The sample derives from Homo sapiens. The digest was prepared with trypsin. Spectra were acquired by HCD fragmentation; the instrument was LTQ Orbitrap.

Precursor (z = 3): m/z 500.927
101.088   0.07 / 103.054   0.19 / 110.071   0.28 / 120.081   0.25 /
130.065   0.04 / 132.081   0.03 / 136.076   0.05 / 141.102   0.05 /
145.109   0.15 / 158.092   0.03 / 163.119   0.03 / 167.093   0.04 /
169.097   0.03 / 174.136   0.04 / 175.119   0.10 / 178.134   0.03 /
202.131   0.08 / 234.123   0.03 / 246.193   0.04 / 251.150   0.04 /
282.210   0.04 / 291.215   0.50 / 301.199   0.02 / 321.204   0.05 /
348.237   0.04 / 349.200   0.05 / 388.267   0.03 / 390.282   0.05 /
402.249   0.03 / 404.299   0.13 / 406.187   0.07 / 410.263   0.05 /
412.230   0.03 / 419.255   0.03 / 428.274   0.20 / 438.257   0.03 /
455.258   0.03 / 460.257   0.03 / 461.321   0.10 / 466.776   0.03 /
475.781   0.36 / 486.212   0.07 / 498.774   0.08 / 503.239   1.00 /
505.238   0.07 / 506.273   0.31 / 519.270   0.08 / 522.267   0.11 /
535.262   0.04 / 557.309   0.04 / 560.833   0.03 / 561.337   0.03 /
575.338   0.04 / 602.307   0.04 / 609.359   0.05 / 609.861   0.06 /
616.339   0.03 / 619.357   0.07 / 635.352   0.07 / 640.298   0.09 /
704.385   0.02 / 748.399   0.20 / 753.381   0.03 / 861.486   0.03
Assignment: (+144.10)-VFDLELHPAC(+57.02)R
Assignment confidence: 99%
Competing matches: none in contention
Matched intensity: 46%
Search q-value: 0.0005
Species: Homo sapiens
Neutral mass: 1499.759 Da
Residues whose order the peaks leave open: V1-D3, A9-C10
Explained peaks: Imm-H = 110.071; Imm-F = 120.081; internal PA-CO = 141.102; cleaved tag = 145.109; y1-NH3 = 158.092; internal PA = 169.097; y1 = 175.119; internal LH = 251.150; y3 = 406.187; y4-NH3 = 486.212; y4 = 503.239; b3 = 506.273; b4 = 619.357; y5 = 640.298; b5 = 748.399; y6 = 753.381; b6 = 861.486